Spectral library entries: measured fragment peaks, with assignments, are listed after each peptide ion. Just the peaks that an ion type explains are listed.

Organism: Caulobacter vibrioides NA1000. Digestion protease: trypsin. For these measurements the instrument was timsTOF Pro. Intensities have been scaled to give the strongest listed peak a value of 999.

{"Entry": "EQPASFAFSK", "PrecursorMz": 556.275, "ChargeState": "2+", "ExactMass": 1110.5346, "mzs": [234.145, 240.097, 241.080, 256.128, 258.107, 288.132, 306.144, 337.149, 381.213, 403.200, 408.192, 452.250, 474.235, 495.215, 599.319, 621.304, 668.339, 686.351, 757.388, 836.430, 854.441, 964.491, 965.470], "intensities": [27, 41, 17, 20, 30, 11, 14, 21, 63, 20, 13, 68, 63, 10, 81, 54, 14, 172, 135, 47, 999, 27, 14], "assignment": ["y2", "b2-H2O", "b2-NH3", "int PAS", "b2", "int ASF-H2O", "int ASF", "b3-H2O", "y3", "int PASF", "b4-H2O", "y4", "int PASFA", "b5-H2O", "y5", "int PASFAF", "y6-H2O", "y6", "y7", "y8-H2O", "y8", "y9-H2O", "y9-NH3"]}
ID confidence: secure

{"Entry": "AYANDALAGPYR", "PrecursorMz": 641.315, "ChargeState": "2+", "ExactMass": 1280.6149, "mzs": [207.112, 306.146, 321.156, 435.235, 475.230, 492.257, 518.188, 546.273, 563.295, 659.344, 676.378, 702.313, 747.408, 862.434, 976.483, 1030.484, 1047.523], "intensities": [153, 172, 73, 128, 101, 837, 137, 75, 999, 119, 820, 101, 516, 381, 567, 142, 566], "assignment": ["a2", "b3", "y2-NH3", "y3", "y4-NH3", "y4", "b5-NH3", "y5-NH3", "y5", "y6-NH3", "y6", "b7-NH3", "y7", "y8", "y9", "y10-NH3", "y10"]}
ID confidence: secure